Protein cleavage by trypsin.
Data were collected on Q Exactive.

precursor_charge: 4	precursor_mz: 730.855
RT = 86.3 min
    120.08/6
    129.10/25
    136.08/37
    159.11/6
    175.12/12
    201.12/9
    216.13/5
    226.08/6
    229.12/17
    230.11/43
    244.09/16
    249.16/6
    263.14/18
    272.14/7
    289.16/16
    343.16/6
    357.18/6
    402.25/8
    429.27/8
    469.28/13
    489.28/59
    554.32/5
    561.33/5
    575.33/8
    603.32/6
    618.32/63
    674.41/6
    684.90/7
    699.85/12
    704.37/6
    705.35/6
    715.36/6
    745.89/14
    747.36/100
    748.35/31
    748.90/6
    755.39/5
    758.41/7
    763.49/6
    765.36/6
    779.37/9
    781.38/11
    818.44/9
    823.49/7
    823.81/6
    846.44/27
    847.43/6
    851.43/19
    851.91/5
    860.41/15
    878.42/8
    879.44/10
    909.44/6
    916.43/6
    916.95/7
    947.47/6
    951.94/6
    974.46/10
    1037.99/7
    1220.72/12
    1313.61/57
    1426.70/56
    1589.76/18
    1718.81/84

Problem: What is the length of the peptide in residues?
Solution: It has 24 residues.

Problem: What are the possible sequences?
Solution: SKIDNFLEHDNIYELDQVEESLNR
P(correct): 0.98

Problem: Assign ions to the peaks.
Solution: 120.08 (immonium F), 136.08 (immonium Y), 175.12 (y1), 201.12 (internal SL), 216.13 (b2), 229.12 (internal ID), 244.09 (internal DQ), 272.14 (y2-NH3), 289.16 (y2), 343.16 (internal IDN), 357.18 (internal LDQ), 402.25 (y3), 489.28 (y4), 618.32 (y5), 705.35 (b6), 747.36 (y6), 818.44 (b7), 846.44 (y7), 1037.99 (b17(2+)), 1313.61 (b11), 1426.70 (b12), 1589.76 (b13), 1718.81 (b14)